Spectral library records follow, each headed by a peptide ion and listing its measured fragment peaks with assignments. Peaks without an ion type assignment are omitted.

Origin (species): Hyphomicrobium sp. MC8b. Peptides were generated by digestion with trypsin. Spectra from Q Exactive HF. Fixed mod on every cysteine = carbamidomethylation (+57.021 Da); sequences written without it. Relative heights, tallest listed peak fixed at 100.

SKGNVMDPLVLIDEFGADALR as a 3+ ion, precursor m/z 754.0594
157.134	5	int AL-CO
158.092	11	y1-NH3
175.119	50	y1
183.149	14	int PL-CO
185.128	15	int AL
185.165	17	int LV-CO
199.180	20	int LI-CO
201.123	12	int ID-CO
211.144	19	int PL
213.160	11	int LV
227.175	4	int LI
229.118	10	int ID
244.092	5	int GAD
245.077	14	int DE
271.140	4	int GNV
271.175	5	y2-NH3
288.202	6	y2
310.212	13	int PLV
326.172	11	int DPL
342.204	14	int LID
358.162	5	b7-NH3 2+
359.240	65	y3
415.194	4	b8 2+
423.298	5	int PLVL
425.238	5	int DPLV
474.266	13	y4
486.264	11	b5
545.305	18	y5
600.282	4	b6-NH3
602.327	87	y6
617.306	12	b6
732.337	35	b7
749.394	70	y7
860.432	19	y8-H2O
878.439	55	y8
942.473	53	b9
976.428	5	y9-NH3
993.464	100	y9
1041.541	62	b10
1106.551	43	y10
1136.621	9	b11-H2O
1154.628	26	b11
1219.627	27	y11
1318.711	5	y12
Match probability: 0.99

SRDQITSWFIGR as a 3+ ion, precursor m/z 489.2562
112.088	7	imm R-NH3
120.081	69	imm F
158.092	21	y1-NH3
159.092	100	imm W
175.119	48	y1
215.113	21	y2-NH3
215.139	8	int IT
227.115	16	b2-NH3
232.139	36	y2
233.164	31	int FI-CO
244.140	8	b2
246.124	17	int SW-CO
261.161	5	int FI
274.118	21	int SW
306.160	9	int WF-CO
328.197	15	y3-NH3
331.175	4	a3
334.155	8	int WF
342.141	4	b3-NH3
345.224	56	y3
351.181	4	b6 2+
359.166	43	b3
421.187	4	int SWF
459.230	23	a4
469.215	4	b4-H2O
470.197	9	b4-NH3
475.266	9	y4-NH3
487.225	89	b4
492.292	99	y4
572.317	41	a5
600.313	20	b5
673.359	8	a6
678.372	29	y5
683.343	15	b6-H2O
701.360	8	b6
760.398	22	a7
765.402	48	y6
770.377	11	b7-H2O
788.390	12	b7
866.456	19	y7
Match probability: 0.99

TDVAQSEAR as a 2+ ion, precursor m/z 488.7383
72.081	100	imm V
74.061	33	a1
101.071	23	imm Q
112.087	9	imm R-NH3
143.118	10	int VA-CO
158.093	17	y1-NH3
171.113	9	int VA
175.119	67	y1
189.087	45	a2
217.082	93	b2
246.156	49	y2
286.643	5	y5-H2O 2+
316.151	9	b3
462.229	27	y4
572.280	9	y5-H2O
573.268	5	y5-NH3
590.289	29	y5
661.328	80	y6
760.395	21	y7
Match probability: 0.99

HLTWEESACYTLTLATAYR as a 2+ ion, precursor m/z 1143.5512
159.091	6	imm W
175.118	12	y1
187.144	1	int LT-CO
215.139	2	int LT
223.155	65	a2
251.150	100	b2
260.141	1	int TW-CO
288.134	2	int TW
334.189	4	b3-H2O
338.183	5	y2
352.198	16	b3
392.198	2	y3-NH3
409.220	5	y3
510.269	8	y4
538.274	2	b4
581.303	8	y5
649.302	2	b5-H2O
667.318	6	b5
694.387	6	y6
768.370	2	a6
795.430	8	y7
796.359	2	b6
883.379	2	b7
908.514	6	y8
936.411	4	b8-H2O
954.419	4	b8
1009.567	11	y9
1114.452	4	b9
1134.546	4	precursor-H2O 2+
1172.634	11	y10
1314.626	1	y11-H2O
1332.663	19	y11
1360.582	2	b11-H2O
1403.698	16	y12
1472.703	2	y13-H2O
1490.733	30	y13
1602.766	2	y14-NH3
1619.773	25	y14
1730.797	4	y15-H2O
1748.823	18	y15
1934.904	18	y16
2017.921	9	y17-H2O
2035.924	42	y17
2149.002	5	y18
Match probability: 0.99

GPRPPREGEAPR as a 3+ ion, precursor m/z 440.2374
102.055	21	imm E
112.087	31	imm R-NH3
127.087	47	a2
155.081	18	b2
158.093	28	y1-NH3
175.119	46	y1
187.071	5	int EG
254.161	6	y2-H2O
255.145	32	y2-NH3
272.171	19	y2
293.171	5	b3-H2O
294.157	6	b3-NH3
311.184	35	b3
331.198	13	b6 2+
343.208	38	y3
407.716	5	y7 2+
424.227	5	b8 2+
434.560	4	precursor-NH3 3+
456.237	14	y8 2+
472.250	5	y4
488.749	37	b9 2+
495.756	6	y9-H2O 2+
496.250	5	y9-NH3 2+
504.765	100	y9 2+
524.267	13	b10 2+
529.274	26	y5
574.300	16	y10-NH3 2+
640.304	8	y6-H2O
644.367	5	b6-NH3
658.318	22	y6
666.321	15	int PPREGE
Match probability: 0.99

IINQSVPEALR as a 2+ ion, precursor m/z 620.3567
86.097	100	imm L/I
87.056	8	imm N
101.071	3	imm Q
157.133	3	int AL-CO
158.092	2	y1-NH3
175.119	27	y1
185.128	3	int AL
197.129	2	int VP
199.180	62	a2
227.103	6	int PE
227.175	19	b2
228.134	7	int IN
243.108	18	int NQ
271.175	2	y2-NH3
288.203	2	y2
293.171	7	y5 2+
298.139	12	int PEA
312.129	14	int NQS-H2O
330.138	3	int NQS
341.217	2	b3
342.214	5	y3-NH3
359.239	20	y3
488.279	3	y4
568.306	14	y5-NH3
585.335	97	y5
684.404	19	y6
753.419	2	y7-H2O
771.435	54	y7
881.479	2	b8
882.472	8	y8-NH3
899.495	16	y8
996.509	13	y9-NH3
1013.538	43	y9
1126.614	2	y10
Match probability: 0.99